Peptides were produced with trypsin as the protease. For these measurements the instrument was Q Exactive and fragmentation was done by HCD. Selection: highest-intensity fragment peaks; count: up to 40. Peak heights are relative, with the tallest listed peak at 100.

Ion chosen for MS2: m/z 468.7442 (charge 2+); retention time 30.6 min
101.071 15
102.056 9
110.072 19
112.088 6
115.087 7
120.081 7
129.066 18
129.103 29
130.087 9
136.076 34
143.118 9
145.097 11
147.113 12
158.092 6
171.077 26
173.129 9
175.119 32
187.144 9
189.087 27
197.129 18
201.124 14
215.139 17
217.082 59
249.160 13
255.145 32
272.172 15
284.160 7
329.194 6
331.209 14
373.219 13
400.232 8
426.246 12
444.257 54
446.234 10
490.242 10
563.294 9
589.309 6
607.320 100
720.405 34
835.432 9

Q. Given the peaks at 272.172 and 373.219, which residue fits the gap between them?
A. The spacing comes out at 101.047. That corresponds to threonine (T), residue mass 101.048.

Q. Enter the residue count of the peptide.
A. 8 residues long.

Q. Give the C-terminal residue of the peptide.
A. R, that is, arginine.

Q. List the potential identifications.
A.
  TDIYATPR: 0.99

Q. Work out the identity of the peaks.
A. 175.119 is y1+, 272.172 is y2+, 373.219 is y3+, 444.257 is y4+, 607.320 is y5+, 720.405 is y6+, 835.432 is y7+, 217.082 is b2+, 158.092 is y1-NH3+, 255.145 is y2-NH3+, 426.246 is y4-H2O+, 589.309 is y5-H2O+, 189.087 is a2+, 112.088 is imm. R-NH3, 136.076 is imm. Y

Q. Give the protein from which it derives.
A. Kinesin-like protein (pav, Q8SXT9), residues 723 to 730.

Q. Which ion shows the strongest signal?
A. m/z: 607.320 | Ion: y5+ | Description: the last 5 residues (YATPR), charge 1+

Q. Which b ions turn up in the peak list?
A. b2.

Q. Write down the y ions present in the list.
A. y1, y2, y3, y4, y5, y6 and y7.